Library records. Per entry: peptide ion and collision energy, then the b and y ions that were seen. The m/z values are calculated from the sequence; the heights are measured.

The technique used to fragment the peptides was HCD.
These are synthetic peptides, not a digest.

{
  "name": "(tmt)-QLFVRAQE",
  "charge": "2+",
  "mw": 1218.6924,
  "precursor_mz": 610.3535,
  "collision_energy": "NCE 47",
  "peakList": {"148.060": [50, "y1"],"276.119": [40, "y2"],"347.156": [30, "y3"],"358.229": [989, "b1"],"437.279": [60, "b5²⁺"],"471.313": [999, "b2"],"503.257": [70, "y4"],"602.326": [90, "y5"],"618.381": [679, "b3"],"717.450": [160, "b4"],"749.394": [70, "y6"],"862.478": [80, "y7"]}
}

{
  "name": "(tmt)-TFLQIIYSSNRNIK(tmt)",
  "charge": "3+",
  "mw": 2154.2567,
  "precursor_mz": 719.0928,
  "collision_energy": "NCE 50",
  "peakList": {"331.218": [669, "b1"],"376.276": [480, "y1"],"380.256": [10, "y4²⁺"],"478.286": [999, "b2"],"489.360": [160, "y2"],"591.370": [739, "b3"],"603.403": [160, "y3"],"719.429": [979, "b4"],"759.504": [10, "y4"],"832.513": [230, "b5"],"945.597": [50, "b6"],"960.579": [30, "y6"],"1047.611": [50, "y7"],"1210.674": [50, "y8"],"1323.758": [40, "y9"],"1436.842": [20, "y10"],"1564.901": [10, "y11"]}
}

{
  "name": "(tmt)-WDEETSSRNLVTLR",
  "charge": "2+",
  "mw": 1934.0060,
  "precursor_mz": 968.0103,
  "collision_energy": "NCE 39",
  "peakList": {"175.119": [999, "y1"],"288.203": [120, "y2"],"389.251": [120, "y3"],"416.250": [240, "b1"],"488.319": [80, "y4"],"531.276": [819, "b2"],"573.833": [120, "y10²⁺"],"601.403": [100, "y5"],"610.791": [60, "b8²⁺"],"638.354": [210, "y11²⁺"],"660.319": [280, "b3"],"667.812": [80, "b9²⁺"],"702.876": [759, "y12²⁺"],"715.446": [170, "y6"],"724.354": [110, "b10²⁺"],"760.389": [100, "y13²⁺"],"773.889": [130, "b11²⁺"],"789.362": [250, "b4"],"824.412": [140, "b12²⁺"],"880.954": [180, "b13²⁺"],"977.441": [70, "b6"]}
}

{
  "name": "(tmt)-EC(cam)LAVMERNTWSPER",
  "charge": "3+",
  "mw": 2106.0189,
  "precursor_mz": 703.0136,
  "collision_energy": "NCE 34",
  "peakList": {"175.119": [999, "y1"],"304.162": [30, "y2"],"359.213": [160, "b1"],"401.214": [160, "y3"],"488.246": [200, "y4"],"519.243": [170, "b2"],"523.262": [300, "y8²⁺"],"587.784": [20, "y9²⁺"],"609.812": [180, "b8²⁺"],"632.328": [200, "b3"],"653.304": [80, "y10²⁺"],"666.834": [60, "b9²⁺"],"674.326": [180, "y5"],"717.358": [140, "b10²⁺"],"738.357": [90, "y12²⁺"],"775.373": [130, "y6"],"794.899": [60, "y13²⁺"],"802.433": [320, "b5"],"810.397": [120, "b11²⁺"],"853.913": [380, "b12²⁺"],"874.914": [160, "y14²⁺"],"889.416": [170, "y7"],"902.440": [30, "b13²⁺"],"933.474": [100, "b6"],"966.961": [400, "b14²⁺"],"1045.517": [20, "y8"],"1062.516": [60, "b7"]}
}

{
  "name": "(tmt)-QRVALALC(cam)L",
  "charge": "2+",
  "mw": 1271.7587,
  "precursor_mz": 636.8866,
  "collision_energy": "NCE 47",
  "peakList": {"132.102": [245, "y1"],"292.133": [754, "y2"],"342.721": [806, "b4²⁺"],"358.229": [333, "b1"],"399.263": [999, "b5²⁺"],"405.217": [35, "y3"],"434.782": [841, "b6²⁺"],"491.324": [105, "b7²⁺"],"514.330": [280, "b2"],"613.398": [158, "b3"],"684.435": [508, "b4"],"797.519": [736, "b5"],"868.557": [648, "b6"],"915.544": [35, "y8"],"981.641": [70, "b7"]}
}